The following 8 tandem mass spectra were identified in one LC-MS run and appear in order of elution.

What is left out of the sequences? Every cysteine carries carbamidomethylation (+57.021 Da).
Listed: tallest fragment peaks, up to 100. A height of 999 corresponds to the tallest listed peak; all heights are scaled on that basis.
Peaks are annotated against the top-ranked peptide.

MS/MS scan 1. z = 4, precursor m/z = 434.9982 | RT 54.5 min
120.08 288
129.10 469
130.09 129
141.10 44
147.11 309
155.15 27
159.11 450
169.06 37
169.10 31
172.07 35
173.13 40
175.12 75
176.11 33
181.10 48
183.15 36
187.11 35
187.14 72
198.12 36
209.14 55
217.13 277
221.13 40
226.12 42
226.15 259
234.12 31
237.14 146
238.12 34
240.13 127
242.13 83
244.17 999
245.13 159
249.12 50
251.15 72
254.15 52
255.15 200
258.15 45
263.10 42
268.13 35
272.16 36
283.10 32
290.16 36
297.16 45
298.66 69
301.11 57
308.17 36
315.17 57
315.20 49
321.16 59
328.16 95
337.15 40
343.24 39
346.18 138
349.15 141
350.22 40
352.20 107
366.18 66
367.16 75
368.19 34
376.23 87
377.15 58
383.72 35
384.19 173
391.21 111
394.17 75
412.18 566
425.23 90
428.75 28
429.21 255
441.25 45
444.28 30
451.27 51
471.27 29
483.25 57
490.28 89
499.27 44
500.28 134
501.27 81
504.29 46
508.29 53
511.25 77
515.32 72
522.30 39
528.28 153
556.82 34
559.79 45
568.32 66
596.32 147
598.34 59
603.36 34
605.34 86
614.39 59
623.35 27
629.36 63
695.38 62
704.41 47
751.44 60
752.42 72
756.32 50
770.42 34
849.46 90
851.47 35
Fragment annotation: y1 147.11 | y2 244.17 | y3 343.24 | y4 444.28 | y5 515.32 | y6 614.39 | y7 751.44 | y7^2 376.23 | y7^3 251.15 | y10^2 556.82 | b2 258.15 | b3 315.17 | b4 429.21 | b5 528.28 | y1-H2O 129.10 | y1-NH3 130.09 | y2-H2O 226.15 | b2-H2O 240.13 | b3-H2O 297.16 | b4-NH3 412.18 | b5-NH3 511.25 | a5 500.28 | int. VAT-H2O 254.15 | int. VAT 272.16 | int. EGN-H2O 283.10 | int. EGN 301.11 | int. HVA 308.17 | int. PFT-H2O 328.16 | int. PFT 346.18 | int. LHV 350.22 | int. TLH 352.20 | int. GNVP 368.19 | int. TLHV 451.27 | int. FTLH 499.27 | int. PFTLH 596.32 | int. PFTLHV 695.38 | imm. F 120.08
Proposed peptides:
1. KEGNVPFTLHVATVPK (prob. 99%)
Mods: none
Explained intensity: 54%
Backbone bonds with an ion: 12 of 15
Order not shown by the fragments: K1-E2, F7-L9

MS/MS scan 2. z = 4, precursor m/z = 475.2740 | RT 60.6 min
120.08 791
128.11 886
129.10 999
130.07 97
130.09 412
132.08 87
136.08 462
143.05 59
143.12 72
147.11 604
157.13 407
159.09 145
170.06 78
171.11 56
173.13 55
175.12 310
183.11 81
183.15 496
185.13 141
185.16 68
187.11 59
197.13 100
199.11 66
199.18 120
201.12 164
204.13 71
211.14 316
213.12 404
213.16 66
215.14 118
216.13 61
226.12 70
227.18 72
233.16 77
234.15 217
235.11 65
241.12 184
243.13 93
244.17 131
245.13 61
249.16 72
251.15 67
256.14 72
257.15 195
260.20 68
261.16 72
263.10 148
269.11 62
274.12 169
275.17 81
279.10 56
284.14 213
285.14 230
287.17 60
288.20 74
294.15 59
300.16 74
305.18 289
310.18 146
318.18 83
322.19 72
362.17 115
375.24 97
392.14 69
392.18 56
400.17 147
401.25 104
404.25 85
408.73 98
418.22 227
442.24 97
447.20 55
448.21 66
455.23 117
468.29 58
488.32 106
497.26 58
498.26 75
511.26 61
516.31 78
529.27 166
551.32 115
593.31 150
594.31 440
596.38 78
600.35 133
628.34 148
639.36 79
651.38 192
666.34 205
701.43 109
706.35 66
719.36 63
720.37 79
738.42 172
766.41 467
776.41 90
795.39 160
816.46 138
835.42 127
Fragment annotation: y1 175.12 | y2 288.20 | y4 516.31 | y6 701.43 | y7 816.46 | y7^2 408.73 | b4 442.24 | b5 529.27 | b6 628.34 | b5-H2O 511.26 | a6 600.35
Proposed peptides:
1. IRGDSVLLEVDGKEVLR (prob. 90%)
Mods: none
Explained intensity: 9%
Backbone bonds with an ion: 8 of 16
Order not shown by the fragments: I1-D4, L7-V10, G12-K13, E14-V15

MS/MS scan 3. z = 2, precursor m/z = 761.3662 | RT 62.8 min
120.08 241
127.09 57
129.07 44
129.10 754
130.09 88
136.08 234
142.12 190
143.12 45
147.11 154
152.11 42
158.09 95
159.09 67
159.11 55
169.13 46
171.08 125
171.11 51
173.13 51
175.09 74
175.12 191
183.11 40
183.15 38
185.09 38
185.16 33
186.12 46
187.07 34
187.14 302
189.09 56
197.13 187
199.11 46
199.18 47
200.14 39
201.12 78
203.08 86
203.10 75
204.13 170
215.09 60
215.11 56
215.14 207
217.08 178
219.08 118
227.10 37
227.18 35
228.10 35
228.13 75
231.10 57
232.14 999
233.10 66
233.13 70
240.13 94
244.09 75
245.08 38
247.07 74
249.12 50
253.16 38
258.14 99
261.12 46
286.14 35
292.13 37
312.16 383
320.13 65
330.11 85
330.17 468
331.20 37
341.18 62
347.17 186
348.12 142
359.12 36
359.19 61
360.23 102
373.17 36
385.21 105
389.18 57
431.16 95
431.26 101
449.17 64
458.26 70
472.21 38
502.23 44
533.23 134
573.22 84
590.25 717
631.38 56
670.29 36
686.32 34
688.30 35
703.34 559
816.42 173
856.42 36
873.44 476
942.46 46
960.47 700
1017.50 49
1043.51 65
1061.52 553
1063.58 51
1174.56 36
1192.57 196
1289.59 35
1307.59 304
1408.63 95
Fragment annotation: y1 175.12 | y2 232.14 | y3 347.17 | y5 533.23 | y6 590.25 | y7 703.34 | y8 816.42 | y9 873.44 | y10 960.47 | y11 1061.52 | y12 1192.57 | y13 1307.59 | y14 1408.63 | b2 215.14 | b3 330.17 | y1-NH3 158.09 | y2-NH3 215.11 | y7-NH3 686.32 | y9-NH3 856.42 | y10-H2O 942.46 | y11-H2O 1043.51 | y12-H2O 1174.56 | y13-H2O 1289.59 | b2-H2O 197.13 | b3-H2O 312.16 | b7-H2O 688.30 | a2 187.14 | int. GL-CO 143.12 | int. TS-H2O 171.08 | int. GL 171.11 | int. GE 187.07 | int. TS 189.09 | int. LL-CO 199.18 | int. MT-H2O 215.09 | int. TD 217.08 | int. DM-CO 219.08 | int. LL 227.18 | int. LGG 228.13 | int. MT 233.10 | int. SGL-H2O 240.13 | int. GGE 244.09 | int. ED 245.08 | int. DM 247.07 | int. SGL 258.14 | int. MTS 320.13 | int. TDM-H2O 330.11 | int. TDM 348.12 | int. GGED 359.12 | int. TSGL 359.19 | int. TDMT 449.17
Proposed peptides:
1. ITDMTSGLLGGEDGR (prob. 99%)
Mods: none
Explained intensity: 68%
Backbone bonds with an ion: 13 of 14
Order not shown by the fragments: G11-E12

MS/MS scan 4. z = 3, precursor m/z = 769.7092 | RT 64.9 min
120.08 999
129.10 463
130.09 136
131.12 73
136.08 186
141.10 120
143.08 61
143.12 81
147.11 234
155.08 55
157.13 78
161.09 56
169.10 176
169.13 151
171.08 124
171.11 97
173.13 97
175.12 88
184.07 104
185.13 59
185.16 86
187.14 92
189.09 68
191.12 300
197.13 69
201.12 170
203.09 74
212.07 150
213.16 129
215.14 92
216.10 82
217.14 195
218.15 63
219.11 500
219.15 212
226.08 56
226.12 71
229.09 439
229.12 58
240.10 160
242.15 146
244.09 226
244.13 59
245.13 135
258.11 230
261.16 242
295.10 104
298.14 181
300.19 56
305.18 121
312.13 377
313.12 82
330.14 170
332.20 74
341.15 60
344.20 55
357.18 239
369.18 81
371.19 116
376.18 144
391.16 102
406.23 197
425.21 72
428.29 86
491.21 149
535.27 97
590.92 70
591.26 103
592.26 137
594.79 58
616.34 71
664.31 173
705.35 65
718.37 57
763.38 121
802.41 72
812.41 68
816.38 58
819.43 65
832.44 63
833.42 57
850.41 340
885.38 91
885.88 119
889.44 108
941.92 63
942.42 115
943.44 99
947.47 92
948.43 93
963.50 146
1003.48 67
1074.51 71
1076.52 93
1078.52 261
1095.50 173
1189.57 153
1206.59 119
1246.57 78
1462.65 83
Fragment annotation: y1 147.11 | y5 616.34 | y7 802.41 | y8 889.44 | y9 1003.48 | y10 1074.51 | y12 1246.57 | y14 1462.65 | b2 189.09 | y1-H2O 129.10 | y1-NH3 130.09 | b2-H2O 171.08 | b3-H2O 258.11 | b4-H2O 371.19 | a2 161.09
Proposed peptides:
1. STSIVIMLTDGDANSGESRPEK (prob. 90%)
Mods: none
Explained intensity: 14%
Backbone bonds with an ion: 9 of 21
Order not shown by the fragments: S1-T2, S3-L8, T9-D10, G11-D12, G16-E17, S18-E21

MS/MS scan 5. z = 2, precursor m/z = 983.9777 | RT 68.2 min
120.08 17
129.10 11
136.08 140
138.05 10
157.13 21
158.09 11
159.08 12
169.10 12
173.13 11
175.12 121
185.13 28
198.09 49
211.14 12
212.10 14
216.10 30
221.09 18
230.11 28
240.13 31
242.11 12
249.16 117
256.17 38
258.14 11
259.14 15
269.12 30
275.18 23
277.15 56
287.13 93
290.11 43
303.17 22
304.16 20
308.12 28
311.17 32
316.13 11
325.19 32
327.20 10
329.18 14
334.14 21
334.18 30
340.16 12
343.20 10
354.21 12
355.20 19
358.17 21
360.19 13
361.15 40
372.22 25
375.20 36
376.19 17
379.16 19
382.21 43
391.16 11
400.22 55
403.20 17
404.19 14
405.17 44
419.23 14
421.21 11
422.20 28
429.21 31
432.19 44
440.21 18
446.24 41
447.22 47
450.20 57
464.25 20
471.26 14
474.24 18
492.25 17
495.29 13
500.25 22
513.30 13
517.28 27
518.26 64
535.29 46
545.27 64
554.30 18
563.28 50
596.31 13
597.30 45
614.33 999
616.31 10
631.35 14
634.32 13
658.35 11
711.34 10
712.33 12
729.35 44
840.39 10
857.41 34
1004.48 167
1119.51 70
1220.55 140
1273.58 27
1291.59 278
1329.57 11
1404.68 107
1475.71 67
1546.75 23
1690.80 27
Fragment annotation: y1 175.12 | y2 304.16 | y3 375.20 | y4 446.24 | y5 517.28 | y6 614.33 | y7 729.35 | y8 857.41 | y9 1004.48 | y10 1119.51 | y11 1220.55 | y12 1291.59 | y13 1404.68 | y14 1475.71 | y15 1546.75 | y17 1690.80 | b2 277.15 | b3 334.18 | b4 421.21 | b5 492.25 | b6 563.28 | y1-NH3 158.09 | y2-NH3 287.13 | y3-NH3 358.17 | y4-NH3 429.21 | y5-NH3 500.25 | y6-H2O 596.31 | y6-NH3 597.30 | y7-H2O 711.34 | y7-NH3 712.33 | y8-NH3 840.39 | y12-H2O 1273.58 | b4-H2O 403.20 | b5-H2O 474.24 | b6-H2O 545.27 | b7-H2O 658.35 | a2 249.16 | a5 464.25 | a6 535.29 | int. AI-CO 157.13 | int. SA 159.08 | int. PA 169.10 | int. AI 185.13 | int. GSA-H2O 198.09 | int. SAA-H2O 212.10 | int. GSA 216.10 | int. YG 221.09 | int. SAA 230.11 | int. PAA 240.13 | int. AAI 256.17 | int. YGS-H2O 290.11 | int. YGS 308.12 | int. PAAA 311.17 | int. AAIA 327.20 | int. SAAI 343.20 | int. YGSA 379.16 | int. DFQ 391.16 | int. PAAAE 440.21 | imm. F 120.08 | imm. Y 136.08
Proposed peptides:
1. LYGSAAIATDFQDPAAAER (prob. 99%)
Mods: none
Explained intensity: 80%
Backbone bonds with an ion: 17 of 18
Order not shown by the fragments: L1-Y2

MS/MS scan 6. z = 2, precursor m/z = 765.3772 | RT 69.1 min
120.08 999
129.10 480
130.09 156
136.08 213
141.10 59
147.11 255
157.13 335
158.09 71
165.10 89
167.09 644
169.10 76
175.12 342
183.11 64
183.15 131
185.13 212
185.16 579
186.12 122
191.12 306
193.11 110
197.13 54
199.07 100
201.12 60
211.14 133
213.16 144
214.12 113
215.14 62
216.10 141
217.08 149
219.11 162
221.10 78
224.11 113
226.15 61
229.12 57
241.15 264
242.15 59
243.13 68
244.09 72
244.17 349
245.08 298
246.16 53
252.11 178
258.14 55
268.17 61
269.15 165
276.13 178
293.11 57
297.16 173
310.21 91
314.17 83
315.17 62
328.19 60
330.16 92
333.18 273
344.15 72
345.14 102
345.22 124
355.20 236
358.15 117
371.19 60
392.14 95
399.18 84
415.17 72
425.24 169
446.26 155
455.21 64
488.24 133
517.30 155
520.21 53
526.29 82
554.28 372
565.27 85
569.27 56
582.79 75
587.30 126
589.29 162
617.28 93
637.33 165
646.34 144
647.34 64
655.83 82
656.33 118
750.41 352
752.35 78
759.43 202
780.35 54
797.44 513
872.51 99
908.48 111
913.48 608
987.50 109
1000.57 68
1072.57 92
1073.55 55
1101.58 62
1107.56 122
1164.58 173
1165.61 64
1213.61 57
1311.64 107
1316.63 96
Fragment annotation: y1 175.12 | y3 345.22 | y5 637.33 | y6 750.41 | b2 258.14 | b3 315.17 | y1-NH3 158.09 | b3-H2O 297.16 | imm. Y 136.08
Proposed peptides:
1. EKGYCAALYEGLR (prob. 90%)
Mods: only the fixed ones
Explained intensity: 10%
Backbone bonds with an ion: 6 of 12
Order not shown by the fragments: E1-K2, Y4-A7, Y9-E10, G11-L12

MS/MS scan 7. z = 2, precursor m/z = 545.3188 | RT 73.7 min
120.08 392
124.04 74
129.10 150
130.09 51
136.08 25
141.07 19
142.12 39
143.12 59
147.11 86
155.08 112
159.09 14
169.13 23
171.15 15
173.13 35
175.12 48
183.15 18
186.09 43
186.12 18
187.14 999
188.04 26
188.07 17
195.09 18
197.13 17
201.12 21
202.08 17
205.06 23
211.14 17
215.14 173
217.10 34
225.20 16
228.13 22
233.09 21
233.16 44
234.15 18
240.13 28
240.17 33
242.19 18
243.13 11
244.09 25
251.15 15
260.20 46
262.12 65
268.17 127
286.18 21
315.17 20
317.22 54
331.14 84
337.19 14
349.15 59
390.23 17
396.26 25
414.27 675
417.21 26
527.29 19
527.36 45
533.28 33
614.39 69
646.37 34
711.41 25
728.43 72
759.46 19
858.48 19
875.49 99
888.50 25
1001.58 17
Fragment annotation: y1 147.11 | y2 260.20 | y3 317.22 | y4 414.27 | y5 527.36 | y6 614.39 | y7 728.43 | y8 875.49 | b2 215.14 | y1-H2O 129.10 | y1-NH3 130.09 | y2-H2O 242.19 | y4-H2O 396.26 | y7-NH3 711.41 | y8-NH3 858.48 | b2-H2O 197.13 | a2 187.14 | int. PG 155.08 | int. SL-CO 173.13 | int. LP-CO 183.15 | int. SL 201.12 | int. NS 202.08 | int. LP 211.14 | int. FN 262.12 | int. LPG 268.17 | int. NSL 315.17 | int. FNS-H2O 331.14 | int. FNS 349.15 | imm. F 120.08
Proposed peptides:
1. TLFNSLPGLK (prob. 99%)
Mods: none
Explained intensity: 79%
Backbone bonds with an ion: 8 of 9
Order not shown by the fragments: T1-L2

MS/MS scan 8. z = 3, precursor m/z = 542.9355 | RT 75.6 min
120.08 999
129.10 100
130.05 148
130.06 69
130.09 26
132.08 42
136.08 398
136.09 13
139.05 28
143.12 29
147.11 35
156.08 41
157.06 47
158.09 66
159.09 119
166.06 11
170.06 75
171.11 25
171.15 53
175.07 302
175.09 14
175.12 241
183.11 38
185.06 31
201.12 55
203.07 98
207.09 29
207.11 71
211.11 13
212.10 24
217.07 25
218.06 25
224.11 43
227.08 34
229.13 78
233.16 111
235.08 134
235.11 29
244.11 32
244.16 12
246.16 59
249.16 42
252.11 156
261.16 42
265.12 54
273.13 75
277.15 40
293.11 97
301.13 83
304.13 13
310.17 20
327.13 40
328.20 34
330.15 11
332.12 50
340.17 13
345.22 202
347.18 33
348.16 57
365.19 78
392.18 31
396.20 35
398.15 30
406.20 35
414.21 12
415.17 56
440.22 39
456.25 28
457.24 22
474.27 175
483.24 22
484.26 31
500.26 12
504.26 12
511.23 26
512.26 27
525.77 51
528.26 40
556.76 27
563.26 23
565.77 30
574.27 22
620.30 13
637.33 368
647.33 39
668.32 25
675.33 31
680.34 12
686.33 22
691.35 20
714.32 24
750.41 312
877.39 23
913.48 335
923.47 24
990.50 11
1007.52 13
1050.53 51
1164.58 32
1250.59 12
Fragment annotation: y1 175.12 | y2 246.16 | y3 345.22 | y4 474.27 | y5 637.33 | y6 750.41 | y7 913.48 | y7^2 457.24 | y8 1050.53 | y8^2 525.77 | y9 1164.58 | b2 203.07 | b6 714.32 | b7 877.39 | y1-NH3 158.09 | y2-NH3 229.13 | y3-NH3 328.20 | y4-H2O 456.25 | y5-NH3 620.30 | b2-H2O 185.06 | b3-H2O 332.12 | a2 175.07 | a6 686.33 | int. VA-CO 143.12 | int. VA 171.11 | int. SF-CO 207.11 | int. NH-CO 224.11 | int. FL-CO 233.16 | int. SF 235.11 | int. YI-CO 249.16 | int. NH 252.11 | int. FL 261.16 | int. YE-CO 265.12 | int. HY-CO 273.13 | int. YI 277.15 | int. YE 293.11 | int. HY 301.13 | int. LNH 365.19 | int. YEV 392.18 | int. IYE 406.20 | int. HYI 414.21 | int. NHY 415.17 | int. YIY 440.22 | int. FLNH 512.26 | int. LNHY 528.26 | imm. F 120.08 | imm. Y 136.08
Proposed peptides:
1. DSFLNHYIYEVAR (prob. 99%)
Mods: none
Explained intensity: 73%
Backbone bonds with an ion: 10 of 12
Order not shown by the fragments: D1-S2, F3-L4

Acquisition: Protein cleavage by trypsin. Which instrument? Q Exactive.